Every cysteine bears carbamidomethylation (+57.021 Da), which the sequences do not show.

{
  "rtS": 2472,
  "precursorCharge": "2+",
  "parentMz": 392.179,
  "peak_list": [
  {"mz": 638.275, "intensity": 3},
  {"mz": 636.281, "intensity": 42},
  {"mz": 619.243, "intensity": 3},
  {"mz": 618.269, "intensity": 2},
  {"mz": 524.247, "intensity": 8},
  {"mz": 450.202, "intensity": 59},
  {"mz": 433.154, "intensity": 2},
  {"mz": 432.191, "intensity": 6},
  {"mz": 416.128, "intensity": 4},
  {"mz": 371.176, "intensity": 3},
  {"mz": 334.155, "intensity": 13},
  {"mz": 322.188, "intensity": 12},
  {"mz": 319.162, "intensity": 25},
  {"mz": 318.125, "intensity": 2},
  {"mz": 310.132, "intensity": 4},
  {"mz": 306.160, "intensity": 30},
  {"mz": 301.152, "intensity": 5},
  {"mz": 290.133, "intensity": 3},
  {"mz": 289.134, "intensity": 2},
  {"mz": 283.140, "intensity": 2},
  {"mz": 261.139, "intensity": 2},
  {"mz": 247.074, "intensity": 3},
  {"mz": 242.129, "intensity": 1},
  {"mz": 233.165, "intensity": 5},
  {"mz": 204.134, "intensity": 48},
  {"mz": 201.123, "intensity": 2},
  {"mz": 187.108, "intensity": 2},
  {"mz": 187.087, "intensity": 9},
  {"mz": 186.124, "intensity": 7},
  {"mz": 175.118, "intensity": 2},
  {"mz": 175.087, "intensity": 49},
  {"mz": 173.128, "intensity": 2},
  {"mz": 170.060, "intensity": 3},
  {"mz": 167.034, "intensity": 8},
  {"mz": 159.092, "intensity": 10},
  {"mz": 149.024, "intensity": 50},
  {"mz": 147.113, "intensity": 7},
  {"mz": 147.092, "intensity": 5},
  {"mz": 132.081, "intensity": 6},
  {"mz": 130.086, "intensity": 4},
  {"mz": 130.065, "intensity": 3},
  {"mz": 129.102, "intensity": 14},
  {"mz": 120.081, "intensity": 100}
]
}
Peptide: FWMDGK 0.99
Modified residues: none
Molecular formula: C37H50N8O9S
Calculated mass: 782.3421 Da
Share of listed intensity explained: 68%
Bond coverage: 5 of 5
From protein: Tyrosine-protein kinase ITK/TSK (ITK, Q08881)
Organism: Homo sapiens
Order taken from the database: none
Annotated peaks: 120.081 [imm(F)] | 129.102 [y1-H2O+] | 130.086 [y1-NH3+] | 147.113 [y1+] | 159.092 [imm(W)] | 186.124 [y2-H2O+] | 187.108 [y2-NH3+] | 204.134 [y2+] | 247.074 [internal MD] | 290.133 [internal WM-CO] | 301.152 [y3-H2O+] | 306.160 [a2+] | 310.132 [y5-NH3++] | 318.125 [internal WM] | 319.162 [y3+] | 334.155 [b2+] | 432.191 [y4-H2O+] | 433.154 [internal WMD] | 450.202 [y4+] | 618.269 [y5-H2O+] | 636.281 [y5+]

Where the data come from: The sample analysed here came from Homo sapiens. Fragmentation mode: HCD.